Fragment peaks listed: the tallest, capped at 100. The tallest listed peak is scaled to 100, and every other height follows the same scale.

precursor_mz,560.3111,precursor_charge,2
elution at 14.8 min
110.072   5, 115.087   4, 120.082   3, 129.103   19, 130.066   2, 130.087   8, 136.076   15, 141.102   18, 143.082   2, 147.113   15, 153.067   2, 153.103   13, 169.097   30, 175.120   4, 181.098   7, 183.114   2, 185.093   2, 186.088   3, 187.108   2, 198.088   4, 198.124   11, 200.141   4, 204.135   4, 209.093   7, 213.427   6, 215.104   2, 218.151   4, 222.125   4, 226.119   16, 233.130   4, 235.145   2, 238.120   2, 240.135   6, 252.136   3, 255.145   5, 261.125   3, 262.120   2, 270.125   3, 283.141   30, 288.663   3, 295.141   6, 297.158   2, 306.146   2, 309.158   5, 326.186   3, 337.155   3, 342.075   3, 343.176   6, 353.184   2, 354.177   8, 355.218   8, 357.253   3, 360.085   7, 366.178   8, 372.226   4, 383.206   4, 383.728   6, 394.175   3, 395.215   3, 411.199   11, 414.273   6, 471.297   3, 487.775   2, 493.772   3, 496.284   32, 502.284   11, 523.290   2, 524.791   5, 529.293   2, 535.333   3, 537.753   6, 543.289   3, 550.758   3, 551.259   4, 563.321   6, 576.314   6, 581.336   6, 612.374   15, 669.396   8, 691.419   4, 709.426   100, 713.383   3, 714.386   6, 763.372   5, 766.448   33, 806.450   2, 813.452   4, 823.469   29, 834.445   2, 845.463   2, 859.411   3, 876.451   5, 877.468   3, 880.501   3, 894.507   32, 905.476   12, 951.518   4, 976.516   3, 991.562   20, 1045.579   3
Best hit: (+57.02)-APANPPTGPLK - likely
Labelled peaks: 709.43 y7 | 496.28 y10 2+ | 894.51 y9 | 283.14 int(PAN) | 169.10 int(PA) | 823.47 y8 | 991.56 y10 | 129.10 y1-H2O | 141.10 int(PA-CO) | 226.12 b2 | 147.11 y1 | 612.37 y6 | 411.20 b4 | 198.12 a2 | 130.09 y1-NH3 | 355.22 y7 2+ | 414.27 y4 | 563.32 int(PPTGPL) | 309.16 int(NPP) | 763.37 b8 | 691.42 y7-H2O | 383.21 a4 | 394.18 b4-NH3 | 186.09 int(AN) | 357.25 y3 | 353.18 int(PPTG) | 487.78 y10-NH3 2+ | 297.16 b3 | 806.45 y8-NH3

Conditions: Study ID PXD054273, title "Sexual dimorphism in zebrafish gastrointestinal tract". Biological source: Danio rerio. Experimental condition: material: gastrointestinal tract. Protease for the digest: trypsin. The instrument was Q Exactive HF, and the fragmentation method was HCD.